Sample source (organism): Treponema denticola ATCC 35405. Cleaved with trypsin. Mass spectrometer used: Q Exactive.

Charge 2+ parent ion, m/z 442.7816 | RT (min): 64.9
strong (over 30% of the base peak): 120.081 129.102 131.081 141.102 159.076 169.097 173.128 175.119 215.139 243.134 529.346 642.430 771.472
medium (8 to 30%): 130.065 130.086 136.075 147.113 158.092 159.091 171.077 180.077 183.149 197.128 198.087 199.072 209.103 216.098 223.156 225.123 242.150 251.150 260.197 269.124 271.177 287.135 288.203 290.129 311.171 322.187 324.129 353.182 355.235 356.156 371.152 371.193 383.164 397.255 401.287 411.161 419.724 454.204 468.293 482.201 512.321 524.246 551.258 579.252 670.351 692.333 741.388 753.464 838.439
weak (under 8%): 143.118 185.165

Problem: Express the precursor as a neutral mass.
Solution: Applying (m/z − 1.00728) × 2 yields 883.549 Da.

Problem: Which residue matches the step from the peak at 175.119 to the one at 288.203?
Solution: Taking the difference yields 113.084, in agreement with leucine or isoleucine (L/I), residue mass 113.084.

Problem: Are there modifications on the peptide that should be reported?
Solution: No, none to report.

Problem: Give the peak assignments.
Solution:
y1: 175.119
y2: 288.203
y3: 401.287
y4: 529.346
y5: 642.430
y6: 771.472
b2: 243.134
y1-NH3: 158.092
y2-NH3: 271.177
y4-NH3: 512.321
y6-H2O: 753.464
b2-H2O: 225.123
a2: 215.139
internal-EIQ-H2O: 353.182
internal-IQL: 355.235
internal-EIQ: 371.193

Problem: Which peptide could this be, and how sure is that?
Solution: IEIQLLR (confidence 99%)

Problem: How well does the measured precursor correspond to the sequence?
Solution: The theoretical m/z is 442.7818, which gives an error of -0.5 ppm.

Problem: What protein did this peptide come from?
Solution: Pallilysin beta barrel domain-containing protein (TDE_0840, Q73PF9), residues 252 to 258.